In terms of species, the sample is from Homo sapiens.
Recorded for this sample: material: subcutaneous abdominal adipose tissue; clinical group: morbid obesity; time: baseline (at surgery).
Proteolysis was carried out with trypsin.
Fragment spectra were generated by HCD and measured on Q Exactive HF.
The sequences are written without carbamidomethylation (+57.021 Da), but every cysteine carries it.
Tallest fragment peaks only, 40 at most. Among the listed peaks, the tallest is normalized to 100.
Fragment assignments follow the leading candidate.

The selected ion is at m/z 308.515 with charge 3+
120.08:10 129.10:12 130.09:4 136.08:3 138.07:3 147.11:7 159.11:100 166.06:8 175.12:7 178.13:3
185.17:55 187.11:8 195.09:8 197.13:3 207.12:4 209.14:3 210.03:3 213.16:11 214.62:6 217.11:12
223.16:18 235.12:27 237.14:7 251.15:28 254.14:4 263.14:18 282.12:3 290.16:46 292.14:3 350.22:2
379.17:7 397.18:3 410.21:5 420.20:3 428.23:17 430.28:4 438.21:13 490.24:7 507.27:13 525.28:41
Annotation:
ion	m/z
y1-H2O	129.10
y1-NH3	130.09
y1	147.11
a2	159.11
internal-VL-CO	185.17
b2	187.11
internal-HG	195.09
internal-VP	197.13
internal-PH-CO	207.12
internal-VL	213.16
y4(2+)	214.62
internal-PH	235.12
y5-H2O(2+)	254.14
y5(2+)	263.14
internal-HGS	282.12
internal-PHG	292.14
internal-PHGS	379.17
y4-H2O	410.21
y4	428.23
y5-H2O	507.27
y5	525.28
Proposed peptide: SVLVPHGSK - 98%
Molecular formula: C41H70N12O12
Theoretical neutral mass: 922.5236 Da
Backbone bonds with an ion: 4 of 8
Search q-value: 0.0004
Protein match: 1,4-alpha-glucan-branching enzyme (GBE1, Q04446)
Organism: Homo sapiens
Neutral mass: 922.523 Da